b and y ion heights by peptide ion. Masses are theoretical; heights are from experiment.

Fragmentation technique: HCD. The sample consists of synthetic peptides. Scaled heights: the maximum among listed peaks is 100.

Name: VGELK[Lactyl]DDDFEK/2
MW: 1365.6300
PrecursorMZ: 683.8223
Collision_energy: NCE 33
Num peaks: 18
147.11 21 y1
157.10 37 b2
276.16 13 y2
286.14 53 b3
399.22 8 b4
423.22 22 y3
484.71 9 y7++
538.25 20 y4
541.26 19 y8++
599.34 3 b5
634.29 2 y10++
653.28 30 y5
768.30 88 y6
944.42 2 b8
968.42 100 y7
1081.50 51 y8
1210.55 13 y9
1267.57 54 y10

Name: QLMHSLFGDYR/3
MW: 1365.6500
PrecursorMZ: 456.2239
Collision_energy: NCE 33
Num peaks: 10
175.12 19 y1
242.15 2 b2
338.18 100 y2
453.21 5 y3
497.74 3 y8++
510.23 30 y4
657.30 32 y5
770.38 5 y6
857.42 9 y7
994.47 2 y8

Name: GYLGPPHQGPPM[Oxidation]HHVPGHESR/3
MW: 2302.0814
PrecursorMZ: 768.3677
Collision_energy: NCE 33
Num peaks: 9
175.12 10 y1
221.09 21 b2
262.15 20 y2
682.33 100 y6
727.34 9 y13++
781.40 22 y7
918.45 16 y8
956.95 9 y17++
956.95 9 b18++

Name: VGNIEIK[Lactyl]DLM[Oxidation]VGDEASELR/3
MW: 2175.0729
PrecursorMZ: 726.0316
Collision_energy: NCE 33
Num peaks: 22
157.10 29 b2
175.12 15 y1
271.14 21 b3
288.20 17 y2
384.22 6 b4
417.25 4 y3
471.25 2 b8++
504.28 18 y4
513.27 13 b5
575.31 24 y5
626.35 11 b6
704.36 29 y6
819.38 26 y7
826.47 6 b7
876.41 100 y8
941.49 27 b8
975.47 49 y9
1054.58 8 b9
1122.51 12 y10
1201.61 5 b10
1235.59 2 y11
1350.62 6 y12

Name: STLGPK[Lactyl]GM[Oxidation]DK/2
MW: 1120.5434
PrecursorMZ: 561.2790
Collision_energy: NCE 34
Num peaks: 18
147.11 6 y1
189.09 29 b2
262.14 5 y2
302.17 2 b3
333.66 1 y5++
359.19 4 b4
382.19 51 y6++
409.18 4 y3
410.70 39 y7++
456.25 1 b5
466.20 35 y4
467.24 17 y8++
666.31 12 y5
713.38 1 b7
763.37 49 y6
820.39 100 y7
933.47 25 y8
1034.52 1 y9

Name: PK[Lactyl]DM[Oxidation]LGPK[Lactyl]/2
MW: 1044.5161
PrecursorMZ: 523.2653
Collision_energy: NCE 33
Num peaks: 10
219.13 24 y1
280.62 3 b4++
298.18 10 b2
316.19 100 y2
373.21 37 y3
413.20 17 b3
414.20 2 b7++
560.24 28 b4
673.32 7 b5
730.34 13 b6